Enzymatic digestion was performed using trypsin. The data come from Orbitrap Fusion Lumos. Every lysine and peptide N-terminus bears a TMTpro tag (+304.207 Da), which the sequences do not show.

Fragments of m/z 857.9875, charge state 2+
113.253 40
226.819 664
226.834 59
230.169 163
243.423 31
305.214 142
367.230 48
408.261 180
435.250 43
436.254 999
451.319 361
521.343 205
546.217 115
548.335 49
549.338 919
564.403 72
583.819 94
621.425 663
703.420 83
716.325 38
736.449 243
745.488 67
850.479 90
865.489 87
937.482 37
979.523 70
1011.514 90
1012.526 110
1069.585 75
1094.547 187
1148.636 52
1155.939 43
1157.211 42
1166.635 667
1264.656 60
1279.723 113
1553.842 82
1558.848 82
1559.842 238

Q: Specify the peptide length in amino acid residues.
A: Residue count: 10.

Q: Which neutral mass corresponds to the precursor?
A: 1713.960 Da, found by subtracting 1.00728 from the m/z and multiplying the difference by 2.

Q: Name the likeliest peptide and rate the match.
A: {"MIPGFEDGIK": "near certain"}

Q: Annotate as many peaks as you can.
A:
451.319: y1+
564.403: y2+
621.425: y3+
736.449: y4+
865.489: y5+
1069.585: y7+
1166.635: y8+
583.819: y8++
1279.723: y9+
436.254: b1+
549.338: b2+
850.479: b5+
979.523: b6+
1094.547: b7+
1264.656: b9+
1148.636: y8-H2O+
408.261: a1+
521.343: a2+
546.217: int(PGFED)
305.214: cleaved tag